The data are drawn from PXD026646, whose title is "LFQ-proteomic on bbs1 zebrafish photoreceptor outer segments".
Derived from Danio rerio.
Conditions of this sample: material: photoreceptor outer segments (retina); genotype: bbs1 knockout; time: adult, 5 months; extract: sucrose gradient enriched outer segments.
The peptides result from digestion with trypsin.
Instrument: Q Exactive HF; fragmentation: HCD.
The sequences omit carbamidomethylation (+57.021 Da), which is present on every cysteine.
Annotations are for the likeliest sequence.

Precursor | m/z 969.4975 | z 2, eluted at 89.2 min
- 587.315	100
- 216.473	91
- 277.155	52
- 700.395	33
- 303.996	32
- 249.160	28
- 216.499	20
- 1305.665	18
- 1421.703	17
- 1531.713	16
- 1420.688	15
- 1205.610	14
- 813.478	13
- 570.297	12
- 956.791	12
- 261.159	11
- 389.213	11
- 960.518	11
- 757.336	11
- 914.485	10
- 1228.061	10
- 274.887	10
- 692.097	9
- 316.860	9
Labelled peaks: y2 +NK = 261.159, y4 +GA = 389.213, y6 +PT = 587.315, y7 +L = 700.395, y8 +I = 813.478, y12 = 1305.665, y13 +D = 1420.688, b2 +YL = 277.155, y14-NH3 = 1531.713, a2 = 249.160, y13 isotope = 1421.703
Best hit: YLIQDTDEFILPTGANK (0.99)
Formula: C88H136N20O29
Calculated monoisotopic mass: 1936.9782 Da
Error: +1.2 ppm
Explained intensity: 56%
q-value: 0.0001
Precursor neutral mass: 1936.980 Da
Order not shown by the fragments: Y1-L2, I3-Q4, T6-F9, P12-T13, G14-A15, N16-K17